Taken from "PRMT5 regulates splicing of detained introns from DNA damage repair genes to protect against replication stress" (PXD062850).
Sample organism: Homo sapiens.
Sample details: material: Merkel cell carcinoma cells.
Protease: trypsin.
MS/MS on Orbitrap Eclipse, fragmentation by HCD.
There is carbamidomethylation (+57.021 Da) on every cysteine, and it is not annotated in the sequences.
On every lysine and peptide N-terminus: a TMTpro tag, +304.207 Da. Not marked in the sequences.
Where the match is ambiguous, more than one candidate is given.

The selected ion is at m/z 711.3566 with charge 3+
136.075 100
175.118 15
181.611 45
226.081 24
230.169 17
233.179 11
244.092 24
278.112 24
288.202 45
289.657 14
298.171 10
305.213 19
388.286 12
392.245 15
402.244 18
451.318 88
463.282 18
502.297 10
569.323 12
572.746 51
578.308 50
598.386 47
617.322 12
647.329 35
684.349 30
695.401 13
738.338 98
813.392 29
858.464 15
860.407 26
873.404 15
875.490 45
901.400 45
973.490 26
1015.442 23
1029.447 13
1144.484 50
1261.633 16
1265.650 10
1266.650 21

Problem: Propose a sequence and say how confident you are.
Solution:
1. SADCYNEIYNFK: 99%

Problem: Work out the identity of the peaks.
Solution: 136.075 (Imm-Y) | 226.081 (int. NE-H2O) | 244.092 (int. NE) | 278.112 (int. YN) | 305.213 (intact tag) | 392.245 (b1) | 451.318 (y1) | 463.282 (b2) | 578.308 (b3) | 598.386 (y2) | 695.401 (y3-NH3) | 738.338 (b4) | 858.464 (y4-NH3) | 873.404 (a5) | 875.490 (y4) | 901.400 (b5) | 1015.442 (b6) | 1144.484 (b7)

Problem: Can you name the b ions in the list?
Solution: b1, b2, b3, b4, b5, b6 and b7.

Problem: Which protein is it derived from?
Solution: Transmembrane protein 87A (TMEM87A, Q8NBN3), residues 86 to 97.

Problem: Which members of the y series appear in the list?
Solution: y1, y2 and y4.

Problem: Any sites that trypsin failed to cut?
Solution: Zero.